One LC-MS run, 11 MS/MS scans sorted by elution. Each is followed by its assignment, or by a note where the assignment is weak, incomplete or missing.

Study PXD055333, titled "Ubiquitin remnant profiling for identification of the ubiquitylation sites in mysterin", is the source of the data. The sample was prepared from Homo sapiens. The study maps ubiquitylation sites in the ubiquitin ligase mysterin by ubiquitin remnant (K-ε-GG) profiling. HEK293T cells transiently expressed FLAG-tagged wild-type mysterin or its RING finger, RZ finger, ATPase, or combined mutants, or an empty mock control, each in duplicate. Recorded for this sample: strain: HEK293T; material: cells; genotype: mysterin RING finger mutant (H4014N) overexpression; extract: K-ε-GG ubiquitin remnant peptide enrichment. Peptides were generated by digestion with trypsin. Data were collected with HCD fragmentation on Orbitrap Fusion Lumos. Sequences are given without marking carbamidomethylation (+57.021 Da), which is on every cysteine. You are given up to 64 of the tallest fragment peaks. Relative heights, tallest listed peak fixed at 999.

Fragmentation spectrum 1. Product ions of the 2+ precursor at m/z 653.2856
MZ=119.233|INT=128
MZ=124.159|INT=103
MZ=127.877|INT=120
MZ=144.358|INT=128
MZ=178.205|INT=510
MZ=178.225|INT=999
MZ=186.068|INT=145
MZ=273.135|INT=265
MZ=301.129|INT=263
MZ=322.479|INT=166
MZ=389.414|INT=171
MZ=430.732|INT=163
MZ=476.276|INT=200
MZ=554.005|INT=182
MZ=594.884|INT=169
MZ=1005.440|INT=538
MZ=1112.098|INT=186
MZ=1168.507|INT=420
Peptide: HYCDSEK[GG]PR [0.90]
Formula: C53H80N18O19S
Residues the ladder does not order: C3-R9
Peaks accounted for: y7 at 1005.44, y8 at 1168.51, a2 at 273.14, b2 at 301.13

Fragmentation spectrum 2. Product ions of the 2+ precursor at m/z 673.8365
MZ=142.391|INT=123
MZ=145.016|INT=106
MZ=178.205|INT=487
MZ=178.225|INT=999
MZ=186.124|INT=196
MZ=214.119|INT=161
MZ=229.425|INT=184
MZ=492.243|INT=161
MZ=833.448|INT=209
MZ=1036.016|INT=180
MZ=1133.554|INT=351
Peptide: NVGNESDIK[GG]TR [0.60]
Peaks accounted for: y9 at 1133.55, y6 at 833.45, a2 at 186.12, b2 at 214.12

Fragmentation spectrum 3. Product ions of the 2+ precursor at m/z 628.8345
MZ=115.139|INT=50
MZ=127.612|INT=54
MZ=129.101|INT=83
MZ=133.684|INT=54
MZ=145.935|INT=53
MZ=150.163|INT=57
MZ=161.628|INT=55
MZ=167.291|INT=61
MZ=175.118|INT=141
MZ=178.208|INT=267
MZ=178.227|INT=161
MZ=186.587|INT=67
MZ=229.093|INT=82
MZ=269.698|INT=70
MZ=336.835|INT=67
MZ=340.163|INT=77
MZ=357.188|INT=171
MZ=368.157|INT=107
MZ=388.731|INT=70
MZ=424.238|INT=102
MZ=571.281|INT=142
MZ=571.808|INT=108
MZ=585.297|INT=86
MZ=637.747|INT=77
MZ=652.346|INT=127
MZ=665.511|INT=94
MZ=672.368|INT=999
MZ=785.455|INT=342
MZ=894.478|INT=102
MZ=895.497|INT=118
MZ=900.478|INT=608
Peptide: NK[GG]DLPESALR [0.99]
Formula: C52H89N17O19
Residues the ladder does not order: P5-L9
Peaks accounted for: y6 at 672.37, y8 at 900.48, y7 at 785.46, b2 at 357.19, y1 at 175.12, y9^2 at 571.81, b4 at 585.30, b2-NH3 at 340.16

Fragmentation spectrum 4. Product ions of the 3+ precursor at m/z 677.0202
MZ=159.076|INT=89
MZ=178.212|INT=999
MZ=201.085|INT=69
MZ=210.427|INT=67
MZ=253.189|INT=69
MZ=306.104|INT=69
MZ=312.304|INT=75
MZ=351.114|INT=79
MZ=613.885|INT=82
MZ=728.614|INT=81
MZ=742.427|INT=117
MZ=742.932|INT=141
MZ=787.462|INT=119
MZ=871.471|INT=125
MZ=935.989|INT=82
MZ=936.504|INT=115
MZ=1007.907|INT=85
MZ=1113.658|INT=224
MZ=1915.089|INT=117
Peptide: SAEEEAADLPTKPTK[GG]ISK [0.80]
Peaks accounted for: y9 at 1113.66, y13^2 13C at 742.93, y15^2 at 871.47, y6 at 787.46, y13^2 at 742.43, b2 at 159.08, y16^2 at 935.99, y10^2 at 613.89

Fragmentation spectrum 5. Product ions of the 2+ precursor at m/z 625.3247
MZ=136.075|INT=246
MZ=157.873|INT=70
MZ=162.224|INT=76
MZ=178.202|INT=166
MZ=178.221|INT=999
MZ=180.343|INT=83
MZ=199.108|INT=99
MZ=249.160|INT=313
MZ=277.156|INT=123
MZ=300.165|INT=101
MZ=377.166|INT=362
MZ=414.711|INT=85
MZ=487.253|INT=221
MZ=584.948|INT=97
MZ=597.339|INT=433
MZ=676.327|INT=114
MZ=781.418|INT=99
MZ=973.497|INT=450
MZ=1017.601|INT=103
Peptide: LYPTVGK[GG]PSSS [0.90]
Formula: C55H88N14O19
Residues the ladder does not order: L1-Y2, P3-V5, G6-K7, P8-S11
Peaks accounted for: y9 at 973.50, int PTVGK[GG] at 597.34, y4 at 377.17, a2 at 249.16, imm. Y at 136.08, y9^2 at 487.25, b2 at 277.16, y6 at 676.33, int PT at 199.11

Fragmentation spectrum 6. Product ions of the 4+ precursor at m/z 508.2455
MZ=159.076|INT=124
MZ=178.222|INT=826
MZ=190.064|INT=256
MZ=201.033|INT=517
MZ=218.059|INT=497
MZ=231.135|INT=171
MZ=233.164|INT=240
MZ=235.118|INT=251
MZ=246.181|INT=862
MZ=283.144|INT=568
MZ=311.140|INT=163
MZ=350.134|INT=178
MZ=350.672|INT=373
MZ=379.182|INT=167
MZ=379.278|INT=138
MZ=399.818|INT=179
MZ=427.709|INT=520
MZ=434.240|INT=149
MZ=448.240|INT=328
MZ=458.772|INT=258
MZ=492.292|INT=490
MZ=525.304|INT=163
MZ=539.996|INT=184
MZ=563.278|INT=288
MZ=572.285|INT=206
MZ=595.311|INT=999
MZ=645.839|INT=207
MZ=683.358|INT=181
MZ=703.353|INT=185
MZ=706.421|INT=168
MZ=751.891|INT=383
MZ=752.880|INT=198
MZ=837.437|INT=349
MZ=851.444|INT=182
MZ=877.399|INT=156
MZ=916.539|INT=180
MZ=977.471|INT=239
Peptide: GCFYPHAFNVK[GG]FSDVK [0.90]
Formula: C94H132N24O25S
Residues the ladder does not order: G1-C2, F3-Y4, P5-K11, S13-D14, V15-K16
Peaks accounted for: y5 at 595.31, y2 at 246.18, b2 at 218.06, y12^2 at 751.89, y4 at 448.24, a2 at 190.06, int FSD at 350.13

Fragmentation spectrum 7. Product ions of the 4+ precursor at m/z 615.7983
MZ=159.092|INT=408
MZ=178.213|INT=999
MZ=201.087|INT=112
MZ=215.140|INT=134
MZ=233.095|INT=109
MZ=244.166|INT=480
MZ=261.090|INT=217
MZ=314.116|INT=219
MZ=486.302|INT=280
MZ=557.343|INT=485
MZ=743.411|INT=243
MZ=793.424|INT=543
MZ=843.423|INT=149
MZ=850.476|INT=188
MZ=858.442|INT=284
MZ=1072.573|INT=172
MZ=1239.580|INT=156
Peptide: EAMEDGEIDGNKVTLDWAK[GG]PK [0.90]
Formula: C105H166N28O38S
Residues the ladder does not order: E1-A2, M3-I8, D9-V13, T14-L15, P20-K21
Peaks accounted for: y13^2 at 793.42, y4 at 557.34, y2 at 244.17, imm. W at 159.09, y6 at 858.44, y3 at 486.30, y5 at 743.41, b3-H2O at 314.12, int ME at 261.09, y8 at 1072.57, int TL at 215.14, b2 at 201.09, int ME-CO at 233.10

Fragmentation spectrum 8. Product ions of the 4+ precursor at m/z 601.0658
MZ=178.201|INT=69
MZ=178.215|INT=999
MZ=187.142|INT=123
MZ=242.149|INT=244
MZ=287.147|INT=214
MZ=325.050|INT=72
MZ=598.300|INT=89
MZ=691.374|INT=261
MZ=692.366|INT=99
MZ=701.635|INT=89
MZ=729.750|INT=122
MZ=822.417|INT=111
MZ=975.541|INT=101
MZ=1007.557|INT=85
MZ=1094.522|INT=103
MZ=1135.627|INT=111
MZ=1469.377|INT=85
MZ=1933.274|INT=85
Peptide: LQIPEEEREAVATIMSGSK[GG]AK [0.60]
Peaks accounted for: y6 at 691.37, b2 at 242.15, y7 at 822.42, b6-H2O at 692.37, b10^2 at 598.30

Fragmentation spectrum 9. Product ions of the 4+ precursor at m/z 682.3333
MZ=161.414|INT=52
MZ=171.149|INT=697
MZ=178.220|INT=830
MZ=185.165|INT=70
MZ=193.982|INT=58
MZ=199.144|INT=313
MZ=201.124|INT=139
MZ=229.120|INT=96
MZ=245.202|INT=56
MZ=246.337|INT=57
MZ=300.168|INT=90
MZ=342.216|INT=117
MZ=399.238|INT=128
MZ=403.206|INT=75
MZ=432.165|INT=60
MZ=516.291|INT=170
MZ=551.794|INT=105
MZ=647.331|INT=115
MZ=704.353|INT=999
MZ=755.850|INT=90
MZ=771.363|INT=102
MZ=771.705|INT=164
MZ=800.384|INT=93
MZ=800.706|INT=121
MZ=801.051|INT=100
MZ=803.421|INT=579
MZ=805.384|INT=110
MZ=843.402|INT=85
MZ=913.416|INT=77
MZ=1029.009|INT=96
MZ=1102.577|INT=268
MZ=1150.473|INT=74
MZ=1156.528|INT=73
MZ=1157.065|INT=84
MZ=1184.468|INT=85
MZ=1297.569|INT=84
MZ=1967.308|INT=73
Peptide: VVESPDFSKDEDYLGK[GG]VGMLNGGR [0.90]
Formula: C117H184N32O41S
Residues the ladder does not order: S4-L14, G15-K16, N21-R24
Peaks accounted for: y7 at 704.35, a2 at 171.15, y8 at 803.42, b2 at 199.14, y10 at 1102.58, y5 at 516.29, int VE-CO at 201.12, int GK[GG]V at 399.24, int K[GG]V at 342.22, y6 at 647.33, y10^2 at 551.79, int VE at 229.12, y21^3 at 800.38, int GK[GG] at 300.17, y22^3 at 843.40, y4 at 403.21

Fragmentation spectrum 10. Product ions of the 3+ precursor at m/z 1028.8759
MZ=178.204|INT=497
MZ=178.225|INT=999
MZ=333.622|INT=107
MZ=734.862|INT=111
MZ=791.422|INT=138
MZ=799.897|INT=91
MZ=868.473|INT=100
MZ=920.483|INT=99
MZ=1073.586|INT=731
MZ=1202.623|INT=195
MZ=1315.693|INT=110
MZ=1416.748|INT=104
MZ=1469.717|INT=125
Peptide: EIDK[GG]NDHLYILLSTLEPTDAGILGTTK [0.60]
Peaks accounted for: y11 at 1073.59, y12 at 1202.62, b12^2 at 791.42, b11^2 at 734.86, y13 at 1315.69, y14 at 1416.75

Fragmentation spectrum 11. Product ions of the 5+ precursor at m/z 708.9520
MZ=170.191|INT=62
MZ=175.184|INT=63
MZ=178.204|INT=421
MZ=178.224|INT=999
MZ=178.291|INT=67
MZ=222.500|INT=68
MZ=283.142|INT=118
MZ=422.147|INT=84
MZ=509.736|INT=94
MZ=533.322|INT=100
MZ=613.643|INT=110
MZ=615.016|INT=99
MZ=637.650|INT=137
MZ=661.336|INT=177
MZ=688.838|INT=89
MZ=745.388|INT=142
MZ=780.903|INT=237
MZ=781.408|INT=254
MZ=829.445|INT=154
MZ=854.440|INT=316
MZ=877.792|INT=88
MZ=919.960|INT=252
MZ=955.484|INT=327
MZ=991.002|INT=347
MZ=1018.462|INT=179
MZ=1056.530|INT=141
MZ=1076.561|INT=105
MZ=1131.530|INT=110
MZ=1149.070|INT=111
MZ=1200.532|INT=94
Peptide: ATSNICTAQALLANMAAMFAIYHGSHGLEHIAR [0.90]
Formula: C153H242N46O45S3
Residues the ladder does not order: A1-A10, A13-N14, Y22-H23, G24-R33
Peaks accounted for: y18^2 at 991.00, y17^2 at 955.48, y15^2 at 854.44, y14^2 13C at 781.41, y16^2 at 919.96, y14^2 at 780.90, b10 at 1018.46, y13^2 at 745.39, y19^2 at 1056.53, y21^2 at 1149.07, b11 at 1131.53, y16^3 at 613.64, y10 at 1076.56, y12^2 at 688.84